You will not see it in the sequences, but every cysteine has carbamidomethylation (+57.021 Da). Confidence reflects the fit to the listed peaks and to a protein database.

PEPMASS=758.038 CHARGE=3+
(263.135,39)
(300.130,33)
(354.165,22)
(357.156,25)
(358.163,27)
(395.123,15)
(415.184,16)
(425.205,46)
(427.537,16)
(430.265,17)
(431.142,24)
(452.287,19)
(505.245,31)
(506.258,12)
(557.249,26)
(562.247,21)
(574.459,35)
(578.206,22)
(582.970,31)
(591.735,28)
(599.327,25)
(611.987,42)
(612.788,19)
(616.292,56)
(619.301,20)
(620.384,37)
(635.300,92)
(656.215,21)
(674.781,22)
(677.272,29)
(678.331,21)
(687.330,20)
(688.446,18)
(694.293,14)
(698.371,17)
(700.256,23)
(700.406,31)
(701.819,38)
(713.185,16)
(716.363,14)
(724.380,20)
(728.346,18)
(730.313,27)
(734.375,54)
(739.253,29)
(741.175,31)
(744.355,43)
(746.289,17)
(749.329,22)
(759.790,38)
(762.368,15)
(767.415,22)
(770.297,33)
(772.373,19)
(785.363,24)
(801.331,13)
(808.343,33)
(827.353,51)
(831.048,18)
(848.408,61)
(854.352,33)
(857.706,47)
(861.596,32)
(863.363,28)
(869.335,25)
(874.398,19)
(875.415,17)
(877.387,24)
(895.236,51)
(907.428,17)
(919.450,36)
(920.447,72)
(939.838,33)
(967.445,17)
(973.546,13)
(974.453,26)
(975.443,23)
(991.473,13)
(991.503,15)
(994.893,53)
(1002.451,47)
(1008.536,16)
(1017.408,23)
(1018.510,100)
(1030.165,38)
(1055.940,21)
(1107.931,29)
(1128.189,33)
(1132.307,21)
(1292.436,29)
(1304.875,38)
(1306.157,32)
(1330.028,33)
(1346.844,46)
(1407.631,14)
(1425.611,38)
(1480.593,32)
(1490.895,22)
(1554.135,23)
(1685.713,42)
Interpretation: SIVEEGDFITYVANVEDPFK [90%]
PTMs: none | Order not shown by the fragments: S1-D7, I9-Y11, D17-K20
Peaks accounted for: 1018.510 [y9], 635.300 [y5], 848.408 [y7], 734.375 [y6], 919.450 [y8], 730.313 [b7], 877.387 [b8], 698.371 [y12++], 716.363 [y6-H2O], 506.258 [y4]

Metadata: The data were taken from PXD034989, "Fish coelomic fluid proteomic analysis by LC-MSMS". Proteins were digested with trypsin. For these measurements the instrument was timsTOF Pro.